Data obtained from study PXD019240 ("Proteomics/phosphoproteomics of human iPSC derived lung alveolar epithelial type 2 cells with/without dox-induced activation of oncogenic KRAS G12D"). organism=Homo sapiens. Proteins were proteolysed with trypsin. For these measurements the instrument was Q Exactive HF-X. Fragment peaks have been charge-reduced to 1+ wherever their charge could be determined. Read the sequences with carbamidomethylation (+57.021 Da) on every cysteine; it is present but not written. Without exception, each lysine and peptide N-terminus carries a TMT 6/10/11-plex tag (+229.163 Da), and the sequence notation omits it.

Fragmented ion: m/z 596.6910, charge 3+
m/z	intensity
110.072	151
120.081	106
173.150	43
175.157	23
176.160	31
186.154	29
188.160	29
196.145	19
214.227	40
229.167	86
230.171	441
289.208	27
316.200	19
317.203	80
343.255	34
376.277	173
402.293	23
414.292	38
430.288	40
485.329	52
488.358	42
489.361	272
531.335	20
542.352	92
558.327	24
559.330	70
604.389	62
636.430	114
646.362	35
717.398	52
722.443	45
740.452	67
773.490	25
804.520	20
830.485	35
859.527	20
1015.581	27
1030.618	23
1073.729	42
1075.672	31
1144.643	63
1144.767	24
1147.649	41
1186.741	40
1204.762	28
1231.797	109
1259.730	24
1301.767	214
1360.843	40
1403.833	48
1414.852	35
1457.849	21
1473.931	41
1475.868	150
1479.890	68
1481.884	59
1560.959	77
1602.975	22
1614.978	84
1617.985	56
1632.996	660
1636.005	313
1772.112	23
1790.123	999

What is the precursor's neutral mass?
From (m/z − 1.00728) × 3 we get 1787.051 Da.

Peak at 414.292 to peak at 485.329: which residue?
The difference is 71.037, which corresponds to alanine (A), residue mass 71.037.

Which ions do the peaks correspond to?
| m/z | ion |
|---|---|
| 376.277 | y1 |
| 489.361 | y2 |
| 636.430 | y3 |
| 773.490 | y4 |
| 343.255 | b1 |
| 414.292 | b2 |
| 485.329 | b3 |
| 542.352 | b4 |
| 740.452 | b6 |
| 1015.581 | b8 |
| 722.443 | b6-H2O |
| 110.072 | immonium H |
| 120.081 | immonium F |
| 230.171 | tag ion |

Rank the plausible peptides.
LAAGPTFQHFLK
P(correct): 0.99

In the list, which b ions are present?
b1, b2, b3, b4, b6 and b8.

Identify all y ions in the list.
y1, y2, y3 and y4.

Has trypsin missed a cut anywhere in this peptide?
No, none.